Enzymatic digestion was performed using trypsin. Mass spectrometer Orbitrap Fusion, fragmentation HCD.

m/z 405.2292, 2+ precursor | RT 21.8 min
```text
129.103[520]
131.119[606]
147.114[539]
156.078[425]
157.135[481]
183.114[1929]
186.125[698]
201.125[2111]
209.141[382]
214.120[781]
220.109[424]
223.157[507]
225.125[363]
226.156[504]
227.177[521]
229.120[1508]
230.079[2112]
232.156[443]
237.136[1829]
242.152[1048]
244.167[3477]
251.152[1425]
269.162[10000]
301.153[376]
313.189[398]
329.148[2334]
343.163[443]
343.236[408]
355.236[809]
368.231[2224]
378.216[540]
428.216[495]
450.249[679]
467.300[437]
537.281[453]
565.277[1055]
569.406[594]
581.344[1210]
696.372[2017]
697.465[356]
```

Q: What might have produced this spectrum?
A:
  LDNVVHL | 99%

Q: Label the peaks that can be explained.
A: 269.162 (y2), 368.231 (y3), 467.300 (y4), 581.344 (y5), 696.372 (y6), 229.120 (b2), 343.163 (b3), 251.152 (y2-H2O), 201.125 (a2), 186.125 (NV-CO internal), 209.141 (VH-CO internal), 214.120 (NV internal), 230.079 (DN internal), 237.136 (VH internal), 313.189 (NVV internal), 329.148 (DNV internal), 428.216 (DNVV internal), 450.249 (NVVH internal)

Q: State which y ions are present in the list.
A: y2, y3, y4, y5 and y6.